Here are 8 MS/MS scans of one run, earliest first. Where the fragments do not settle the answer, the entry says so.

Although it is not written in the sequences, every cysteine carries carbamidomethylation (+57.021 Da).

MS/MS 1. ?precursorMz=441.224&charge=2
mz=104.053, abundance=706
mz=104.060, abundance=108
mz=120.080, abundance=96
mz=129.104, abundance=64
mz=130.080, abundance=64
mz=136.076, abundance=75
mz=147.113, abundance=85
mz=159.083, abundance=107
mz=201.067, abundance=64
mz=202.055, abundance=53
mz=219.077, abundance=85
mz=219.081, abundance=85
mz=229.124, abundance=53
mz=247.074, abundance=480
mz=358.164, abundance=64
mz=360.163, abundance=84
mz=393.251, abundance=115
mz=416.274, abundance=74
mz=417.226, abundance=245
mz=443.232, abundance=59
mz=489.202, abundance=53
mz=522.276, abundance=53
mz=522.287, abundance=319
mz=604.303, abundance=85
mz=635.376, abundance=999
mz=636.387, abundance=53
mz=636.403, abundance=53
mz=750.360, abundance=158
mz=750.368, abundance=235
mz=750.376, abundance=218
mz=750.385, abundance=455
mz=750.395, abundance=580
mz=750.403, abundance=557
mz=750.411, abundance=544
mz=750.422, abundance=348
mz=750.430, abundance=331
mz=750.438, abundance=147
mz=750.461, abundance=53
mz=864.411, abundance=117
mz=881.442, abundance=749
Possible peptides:
1) MDIEFVK | very high, 98%
Theoretical neutral mass: 880.4364 Da
Fragment assignments:
mz=104.053, abundance=706, id=immonium M
mz=104.060, abundance=108, id=?
mz=120.080, abundance=96, id=immonium F
mz=129.104, abundance=64, id=?
mz=130.080, abundance=64, id=?
mz=136.076, abundance=75, id=?
mz=147.113, abundance=85, id=y1+
mz=159.083, abundance=107, id=?
mz=201.067, abundance=64, id=?
mz=202.055, abundance=53, id=?
mz=219.077, abundance=85, id=?
mz=219.081, abundance=85, id=a2+
mz=229.124, abundance=53, id=?
mz=247.074, abundance=480, id=b2+
mz=358.164, abundance=64, id=int DIE
mz=360.163, abundance=84, id=b3+
mz=393.251, abundance=115, id=y3+
mz=416.274, abundance=74, id=?
mz=417.226, abundance=245, id=?
mz=443.232, abundance=59, id=?
mz=489.202, abundance=53, id=b4+
mz=522.276, abundance=53, id=?
mz=522.287, abundance=319, id=y4+
mz=604.303, abundance=85, id=?
mz=635.376, abundance=999, id=y5+
mz=636.387, abundance=53, id=?
mz=636.403, abundance=53, id=?
mz=750.360, abundance=158, id=?
mz=750.368, abundance=235, id=?
mz=750.376, abundance=218, id=?
mz=750.385, abundance=455, id=?
mz=750.395, abundance=580, id=?
mz=750.403, abundance=557, id=y6+
mz=750.411, abundance=544, id=?
mz=750.422, abundance=348, id=?
mz=750.430, abundance=331, id=?
mz=750.438, abundance=147, id=?
mz=750.461, abundance=53, id=?
mz=864.411, abundance=117, id=?
mz=881.442, abundance=749, id=p+

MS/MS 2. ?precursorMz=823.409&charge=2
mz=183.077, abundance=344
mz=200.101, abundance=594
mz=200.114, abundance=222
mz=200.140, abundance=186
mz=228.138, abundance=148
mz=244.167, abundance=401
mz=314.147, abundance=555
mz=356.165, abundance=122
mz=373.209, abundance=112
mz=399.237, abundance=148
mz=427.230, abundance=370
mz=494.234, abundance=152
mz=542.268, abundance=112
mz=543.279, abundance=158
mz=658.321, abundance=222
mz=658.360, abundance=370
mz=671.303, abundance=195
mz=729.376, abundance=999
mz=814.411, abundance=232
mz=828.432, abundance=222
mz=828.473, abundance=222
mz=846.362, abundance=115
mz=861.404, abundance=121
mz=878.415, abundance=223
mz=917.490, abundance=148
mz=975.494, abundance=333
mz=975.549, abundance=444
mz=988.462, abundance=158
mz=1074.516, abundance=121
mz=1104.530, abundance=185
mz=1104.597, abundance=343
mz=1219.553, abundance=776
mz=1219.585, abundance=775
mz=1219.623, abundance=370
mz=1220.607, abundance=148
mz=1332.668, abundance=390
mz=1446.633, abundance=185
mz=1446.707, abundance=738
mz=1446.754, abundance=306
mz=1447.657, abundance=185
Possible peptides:
1) AQNIDEFVAGLDEPK | very high, 99%
Theoretical neutral mass: 1644.7995 Da
Fragment assignments:
mz=183.077, abundance=344, id=b2-NH3+
mz=200.101, abundance=594, id=b2+
mz=200.114, abundance=222, id=?
mz=200.140, abundance=186, id=?
mz=228.138, abundance=148, id=?
mz=244.167, abundance=401, id=y2+
mz=314.147, abundance=555, id=b3+
mz=356.165, abundance=122, id=?
mz=373.209, abundance=112, id=y3+
mz=399.237, abundance=148, id=a4+
mz=427.230, abundance=370, id=b4+
mz=494.234, abundance=152, id=?
mz=542.268, abundance=112, id=?
mz=543.279, abundance=158, id=?
mz=658.321, abundance=222, id=y12-NH3++
mz=658.360, abundance=370, id=?
mz=671.303, abundance=195, id=b6+
mz=729.376, abundance=999, id=y7+
mz=814.411, abundance=232, id=p-H2O++
mz=828.432, abundance=222, id=y8+
mz=828.473, abundance=222, id=?
mz=846.362, abundance=115, id=?
mz=861.404, abundance=121, id=?
mz=878.415, abundance=223, id=?
mz=917.490, abundance=148, id=?
mz=975.494, abundance=333, id=?
mz=975.549, abundance=444, id=?
mz=988.462, abundance=158, id=b9+
mz=1074.516, abundance=121, id=?
mz=1104.530, abundance=185, id=?
mz=1104.597, abundance=343, id=?
mz=1219.553, abundance=776, id=?
mz=1219.585, abundance=775, id=y11+
mz=1219.623, abundance=370, id=?
mz=1220.607, abundance=148, id=?
mz=1332.668, abundance=390, id=y12+
mz=1446.633, abundance=185, id=?
mz=1446.707, abundance=738, id=y13+
mz=1446.754, abundance=306, id=?
mz=1447.657, abundance=185, id=?

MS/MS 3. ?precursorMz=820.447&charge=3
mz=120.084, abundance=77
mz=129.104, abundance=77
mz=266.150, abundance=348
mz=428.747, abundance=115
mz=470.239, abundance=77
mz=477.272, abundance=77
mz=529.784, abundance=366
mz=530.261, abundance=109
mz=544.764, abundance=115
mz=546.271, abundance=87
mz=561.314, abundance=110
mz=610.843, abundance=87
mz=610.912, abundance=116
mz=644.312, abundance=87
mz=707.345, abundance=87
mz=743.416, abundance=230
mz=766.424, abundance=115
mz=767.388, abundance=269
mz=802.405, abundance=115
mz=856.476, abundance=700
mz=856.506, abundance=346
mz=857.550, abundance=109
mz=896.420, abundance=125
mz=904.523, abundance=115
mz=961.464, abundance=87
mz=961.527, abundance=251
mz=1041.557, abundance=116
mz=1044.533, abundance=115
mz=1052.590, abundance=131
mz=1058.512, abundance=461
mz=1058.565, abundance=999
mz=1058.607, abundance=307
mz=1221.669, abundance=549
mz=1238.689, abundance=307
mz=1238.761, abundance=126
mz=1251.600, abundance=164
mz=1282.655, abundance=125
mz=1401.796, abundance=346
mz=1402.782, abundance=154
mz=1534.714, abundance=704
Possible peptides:
1) RLEGTSVIPVSVYPGPVNTAFQK | high, 90%
Theoretical neutral mass: 2458.3220 Da
Fragment assignments:
mz=120.084, abundance=77, id=?
mz=129.104, abundance=77, id=?
mz=266.150, abundance=348, id=?
mz=428.747, abundance=115, id=b8++
mz=470.239, abundance=77, id=?
mz=477.272, abundance=77, id=b9++
mz=529.784, abundance=366, id=y10++
mz=530.261, abundance=109, id=?
mz=544.764, abundance=115, id=?
mz=546.271, abundance=87, id=?
mz=561.314, abundance=110, id=b11-H2O++
mz=610.843, abundance=87, id=b12-H2O++
mz=610.912, abundance=116, id=?
mz=644.312, abundance=87, id=?
mz=707.345, abundance=87, id=?
mz=743.416, abundance=230, id=b7+
mz=766.424, abundance=115, id=?
mz=767.388, abundance=269, id=?
mz=802.405, abundance=115, id=?
mz=856.476, abundance=700, id=b8+
mz=856.506, abundance=346, id=?
mz=857.550, abundance=109, id=?
mz=896.420, abundance=125, id=?
mz=904.523, abundance=115, id=?
mz=961.464, abundance=87, id=?
mz=961.527, abundance=251, id=y9+
mz=1041.557, abundance=116, id=y10-NH3+
mz=1044.533, abundance=115, id=?
mz=1052.590, abundance=131, id=b10+
mz=1058.512, abundance=461, id=?
mz=1058.565, abundance=999, id=y10+
mz=1058.607, abundance=307, id=?
mz=1221.669, abundance=549, id=b12-NH3+
mz=1238.689, abundance=307, id=b12+
mz=1238.761, abundance=126, id=?
mz=1251.600, abundance=164, id=?
mz=1282.655, abundance=125, id=?
mz=1401.796, abundance=346, id=b13+
mz=1402.782, abundance=154, id=?
mz=1534.714, abundance=704, id=?

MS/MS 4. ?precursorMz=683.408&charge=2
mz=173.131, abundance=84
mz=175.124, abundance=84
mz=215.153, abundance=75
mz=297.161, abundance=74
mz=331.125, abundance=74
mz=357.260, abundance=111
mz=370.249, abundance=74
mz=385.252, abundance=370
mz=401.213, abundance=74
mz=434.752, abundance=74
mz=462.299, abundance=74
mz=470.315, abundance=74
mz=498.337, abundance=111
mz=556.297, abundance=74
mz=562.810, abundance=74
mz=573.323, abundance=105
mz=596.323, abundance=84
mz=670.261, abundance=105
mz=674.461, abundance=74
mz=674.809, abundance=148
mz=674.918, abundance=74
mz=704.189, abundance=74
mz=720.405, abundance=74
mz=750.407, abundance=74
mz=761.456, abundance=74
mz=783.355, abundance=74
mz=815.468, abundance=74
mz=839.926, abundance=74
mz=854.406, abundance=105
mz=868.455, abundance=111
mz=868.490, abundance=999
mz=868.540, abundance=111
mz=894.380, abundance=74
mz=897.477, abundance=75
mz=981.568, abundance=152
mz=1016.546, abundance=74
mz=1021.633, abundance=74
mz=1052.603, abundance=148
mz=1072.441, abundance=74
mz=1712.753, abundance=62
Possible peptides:
1) LTVAIPPDSALLR | very low, 30%
2) SLLPSDVRILPR | very low, 25%
3) none of these | low, 45%
The fragments do not clearly separate these candidates.
Fragment assignments, assuming the first:
mz=173.131, abundance=84, id=?
mz=175.124, abundance=84, id=?
mz=215.153, abundance=75, id=?
mz=297.161, abundance=74, id=?
mz=331.125, abundance=74, id=?
mz=357.260, abundance=111, id=?
mz=370.249, abundance=74, id=?
mz=385.252, abundance=370, id=?
mz=401.213, abundance=74, id=?
mz=434.752, abundance=74, id=y8++
mz=462.299, abundance=74, id=?
mz=470.315, abundance=74, id=?
mz=498.337, abundance=111, id=b5+
mz=556.297, abundance=74, id=?
mz=562.810, abundance=74, id=?
mz=573.323, abundance=105, id=?
mz=596.323, abundance=84, id=?
mz=670.261, abundance=105, id=?
mz=674.461, abundance=74, id=?
mz=674.809, abundance=148, id=?
mz=674.918, abundance=74, id=?
mz=704.189, abundance=74, id=?
mz=720.405, abundance=74, id=?
mz=750.407, abundance=74, id=?
mz=761.456, abundance=74, id=?
mz=783.355, abundance=74, id=?
mz=815.468, abundance=74, id=?
mz=839.926, abundance=74, id=?
mz=854.406, abundance=105, id=?
mz=868.455, abundance=111, id=?
mz=868.490, abundance=999, id=y8+
mz=868.540, abundance=111, id=?
mz=894.380, abundance=74, id=?
mz=897.477, abundance=75, id=?
mz=981.568, abundance=152, id=y9+
mz=1016.546, abundance=74, id=?
mz=1021.633, abundance=74, id=?
mz=1052.603, abundance=148, id=y10+
mz=1072.441, abundance=74, id=?
mz=1712.753, abundance=62, id=?

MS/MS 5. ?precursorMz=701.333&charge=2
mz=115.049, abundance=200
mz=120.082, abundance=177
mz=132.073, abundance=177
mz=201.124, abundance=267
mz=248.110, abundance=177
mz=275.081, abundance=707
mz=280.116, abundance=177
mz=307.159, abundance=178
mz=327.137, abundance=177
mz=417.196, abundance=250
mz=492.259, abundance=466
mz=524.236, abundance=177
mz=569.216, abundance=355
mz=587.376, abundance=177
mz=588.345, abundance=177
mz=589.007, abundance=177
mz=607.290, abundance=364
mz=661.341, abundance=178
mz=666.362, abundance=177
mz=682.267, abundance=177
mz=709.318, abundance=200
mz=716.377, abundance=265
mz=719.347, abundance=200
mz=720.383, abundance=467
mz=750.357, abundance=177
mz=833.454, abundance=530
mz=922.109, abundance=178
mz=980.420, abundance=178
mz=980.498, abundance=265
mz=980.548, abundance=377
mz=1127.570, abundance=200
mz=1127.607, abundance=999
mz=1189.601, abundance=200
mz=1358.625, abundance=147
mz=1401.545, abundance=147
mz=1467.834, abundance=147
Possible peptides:
1) NCFFLIDGYPR | high, 90%
Theoretical neutral mass: 1400.6547 Da
Fragment assignments:
mz=115.049, abundance=200, id=?
mz=120.082, abundance=177, id=immonium F
mz=132.073, abundance=177, id=?
mz=201.124, abundance=267, id=?
mz=248.110, abundance=177, id=?
mz=275.081, abundance=707, id=b2+
mz=280.116, abundance=177, id=?
mz=307.159, abundance=178, id=?
mz=327.137, abundance=177, id=?
mz=417.196, abundance=250, id=?
mz=492.259, abundance=466, id=y4+
mz=524.236, abundance=177, id=?
mz=569.216, abundance=355, id=b4+
mz=587.376, abundance=177, id=?
mz=588.345, abundance=177, id=?
mz=589.007, abundance=177, id=?
mz=607.290, abundance=364, id=y5+
mz=661.341, abundance=178, id=?
mz=666.362, abundance=177, id=?
mz=682.267, abundance=177, id=?
mz=709.318, abundance=200, id=?
mz=716.377, abundance=265, id=?
mz=719.347, abundance=200, id=?
mz=720.383, abundance=467, id=?
mz=750.357, abundance=177, id=?
mz=833.454, abundance=530, id=y7+
mz=922.109, abundance=178, id=?
mz=980.420, abundance=178, id=?
mz=980.498, abundance=265, id=?
mz=980.548, abundance=377, id=?
mz=1127.570, abundance=200, id=y9+
mz=1127.607, abundance=999, id=?
mz=1189.601, abundance=200, id=?
mz=1358.625, abundance=147, id=?
mz=1401.545, abundance=147, id=?
mz=1467.834, abundance=147, id=?

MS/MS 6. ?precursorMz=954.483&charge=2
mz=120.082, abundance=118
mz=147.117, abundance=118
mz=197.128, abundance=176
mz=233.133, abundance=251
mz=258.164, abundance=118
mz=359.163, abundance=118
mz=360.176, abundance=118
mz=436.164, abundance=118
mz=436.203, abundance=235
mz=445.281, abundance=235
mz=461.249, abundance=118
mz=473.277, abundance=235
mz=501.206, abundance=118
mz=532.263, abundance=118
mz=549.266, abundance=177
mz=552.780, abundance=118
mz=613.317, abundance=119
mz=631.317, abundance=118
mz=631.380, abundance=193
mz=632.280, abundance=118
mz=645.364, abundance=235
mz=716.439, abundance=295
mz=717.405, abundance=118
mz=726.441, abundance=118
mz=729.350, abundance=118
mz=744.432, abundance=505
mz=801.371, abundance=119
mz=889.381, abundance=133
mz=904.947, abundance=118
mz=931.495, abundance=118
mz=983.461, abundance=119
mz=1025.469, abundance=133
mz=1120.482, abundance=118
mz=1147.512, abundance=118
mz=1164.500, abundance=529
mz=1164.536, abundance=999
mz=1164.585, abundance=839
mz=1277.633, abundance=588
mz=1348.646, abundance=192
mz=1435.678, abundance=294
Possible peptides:
1) VPYLSALPNFEQICEK | high, 90%
Theoretical neutral mass: 1906.9499 Da
Fragment assignments:
mz=120.082, abundance=118, id=immonium F
mz=147.117, abundance=118, id=?
mz=197.128, abundance=176, id=b2+
mz=233.133, abundance=251, id=?
mz=258.164, abundance=118, id=?
mz=359.163, abundance=118, id=?
mz=360.176, abundance=118, id=?
mz=436.164, abundance=118, id=?
mz=436.203, abundance=235, id=?
mz=445.281, abundance=235, id=a4+
mz=461.249, abundance=118, id=?
mz=473.277, abundance=235, id=b4+
mz=501.206, abundance=118, id=?
mz=532.263, abundance=118, id=?
mz=549.266, abundance=177, id=y4+
mz=552.780, abundance=118, id=?
mz=613.317, abundance=119, id=?
mz=631.317, abundance=118, id=?
mz=631.380, abundance=193, id=?
mz=632.280, abundance=118, id=?
mz=645.364, abundance=235, id=int PYLSAL
mz=716.439, abundance=295, id=?
mz=717.405, abundance=118, id=?
mz=726.441, abundance=118, id=?
mz=729.350, abundance=118, id=?
mz=744.432, abundance=505, id=b7+
mz=801.371, abundance=119, id=?
mz=889.381, abundance=133, id=?
mz=904.947, abundance=118, id=y15++
mz=931.495, abundance=118, id=?
mz=983.461, abundance=119, id=?
mz=1025.469, abundance=133, id=?
mz=1120.482, abundance=118, id=?
mz=1147.512, abundance=118, id=y9-NH3+
mz=1164.500, abundance=529, id=?
mz=1164.536, abundance=999, id=y9+
mz=1164.585, abundance=839, id=?
mz=1277.633, abundance=588, id=y10+
mz=1348.646, abundance=192, id=y11+
mz=1435.678, abundance=294, id=y12+

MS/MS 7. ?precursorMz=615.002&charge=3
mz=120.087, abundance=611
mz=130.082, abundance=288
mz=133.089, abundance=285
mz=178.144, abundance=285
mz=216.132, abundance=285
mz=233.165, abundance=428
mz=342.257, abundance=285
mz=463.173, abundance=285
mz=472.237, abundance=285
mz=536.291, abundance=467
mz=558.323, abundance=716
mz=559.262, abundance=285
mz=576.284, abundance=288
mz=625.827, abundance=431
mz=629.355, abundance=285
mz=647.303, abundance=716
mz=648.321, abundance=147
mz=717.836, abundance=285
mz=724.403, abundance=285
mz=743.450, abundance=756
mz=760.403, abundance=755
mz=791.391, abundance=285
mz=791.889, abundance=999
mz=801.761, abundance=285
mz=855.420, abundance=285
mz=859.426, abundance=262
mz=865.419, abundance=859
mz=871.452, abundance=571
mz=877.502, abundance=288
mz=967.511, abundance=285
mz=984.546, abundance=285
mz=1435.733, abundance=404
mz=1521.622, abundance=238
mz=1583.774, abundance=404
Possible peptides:
1) FDEALALVLQNAPINSK | high, 90%
Theoretical neutral mass: 1841.9887 Da
Fragment assignments:
mz=120.087, abundance=611, id=?
mz=130.082, abundance=288, id=?
mz=133.089, abundance=285, id=?
mz=178.144, abundance=285, id=?
mz=216.132, abundance=285, id=y2-H2O+
mz=233.165, abundance=428, id=?
mz=342.257, abundance=285, id=?
mz=463.173, abundance=285, id=b4+
mz=472.237, abundance=285, id=?
mz=536.291, abundance=467, id=?
mz=558.323, abundance=716, id=y5+
mz=559.262, abundance=285, id=?
mz=576.284, abundance=288, id=?
mz=625.827, abundance=431, id=?
mz=629.355, abundance=285, id=y6+
mz=647.303, abundance=716, id=b6+
mz=648.321, abundance=147, id=?
mz=717.836, abundance=285, id=?
mz=724.403, abundance=285, id=?
mz=743.450, abundance=756, id=?
mz=760.403, abundance=755, id=?
mz=791.391, abundance=285, id=?
mz=791.889, abundance=999, id=?
mz=801.761, abundance=285, id=?
mz=855.420, abundance=285, id=?
mz=859.426, abundance=262, id=?
mz=865.419, abundance=859, id=?
mz=871.452, abundance=571, id=y8+
mz=877.502, abundance=288, id=?
mz=967.511, abundance=285, id=y9-NH3+
mz=984.546, abundance=285, id=y9+
mz=1435.733, abundance=404, id=?
mz=1521.622, abundance=238, id=?
mz=1583.774, abundance=404, id=?

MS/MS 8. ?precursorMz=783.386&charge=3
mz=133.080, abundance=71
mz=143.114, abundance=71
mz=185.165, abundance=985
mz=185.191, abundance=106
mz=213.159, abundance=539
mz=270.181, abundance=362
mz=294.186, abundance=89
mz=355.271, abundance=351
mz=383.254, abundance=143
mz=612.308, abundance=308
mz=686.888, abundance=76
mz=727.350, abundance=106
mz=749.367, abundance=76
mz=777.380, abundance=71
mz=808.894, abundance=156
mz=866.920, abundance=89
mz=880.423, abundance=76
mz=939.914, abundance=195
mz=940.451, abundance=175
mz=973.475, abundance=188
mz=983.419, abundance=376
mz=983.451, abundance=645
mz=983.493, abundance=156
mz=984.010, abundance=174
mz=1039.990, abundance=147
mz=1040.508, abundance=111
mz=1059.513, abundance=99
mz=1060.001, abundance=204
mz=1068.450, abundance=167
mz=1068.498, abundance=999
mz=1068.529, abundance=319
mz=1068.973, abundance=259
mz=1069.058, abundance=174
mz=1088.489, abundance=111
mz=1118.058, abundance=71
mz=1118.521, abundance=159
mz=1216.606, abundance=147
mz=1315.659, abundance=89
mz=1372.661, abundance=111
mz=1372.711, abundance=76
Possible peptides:
1) LVGISFDEDGVKDFVDGNFFK | very high, 99%
Theoretical neutral mass: 2347.1372 Da
Fragment assignments:
mz=133.080, abundance=71, id=?
mz=143.114, abundance=71, id=?
mz=185.165, abundance=985, id=a2+
mz=185.191, abundance=106, id=?
mz=213.159, abundance=539, id=b2+
mz=270.181, abundance=362, id=b3+
mz=294.186, abundance=89, id=y2+
mz=355.271, abundance=351, id=?
mz=383.254, abundance=143, id=?
mz=612.308, abundance=308, id=y5+
mz=686.888, abundance=76, id=?
mz=727.350, abundance=106, id=y6+
mz=749.367, abundance=76, id=?
mz=777.380, abundance=71, id=p-H2O+++
mz=808.894, abundance=156, id=y14++
mz=866.920, abundance=89, id=?
mz=880.423, abundance=76, id=?
mz=939.914, abundance=195, id=y16++
mz=940.451, abundance=175, id=?
mz=973.475, abundance=188, id=y8+
mz=983.419, abundance=376, id=?
mz=983.451, abundance=645, id=y17++
mz=983.493, abundance=156, id=?
mz=984.010, abundance=174, id=?
mz=1039.990, abundance=147, id=y18++
mz=1040.508, abundance=111, id=?
mz=1059.513, abundance=99, id=y19-H2O++
mz=1060.001, abundance=204, id=y19-NH3++
mz=1068.450, abundance=167, id=?
mz=1068.498, abundance=999, id=y19++
mz=1068.529, abundance=319, id=?
mz=1068.973, abundance=259, id=?
mz=1069.058, abundance=174, id=?
mz=1088.489, abundance=111, id=y9+
mz=1118.058, abundance=71, id=?
mz=1118.521, abundance=159, id=?
mz=1216.606, abundance=147, id=y10+
mz=1315.659, abundance=89, id=y11+
mz=1372.661, abundance=111, id=?
mz=1372.711, abundance=76, id=y12+

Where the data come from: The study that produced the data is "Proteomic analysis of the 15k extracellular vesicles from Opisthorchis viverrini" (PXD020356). Source species: Opisthorchis viverrini. 15k EVs trypsin-shaved for surface peptides; sonicated to release cargo; pellet solubilised in Triton X-100/SDS for membrane proteins; SDS-PAGE in-gel digestion; Zip-Tip desalting; nanoLC C18 3-40% acetonitrile gradient; TripleTOF 6600 positive-mode IDA. Experimental condition: material: extracellular vesicles pelleting at 15,000 g (microvesicles); extract: EV cargo (luminal) proteins. For digestion, trypsin was used. Instrument of acquisition: TripleTOF 6600.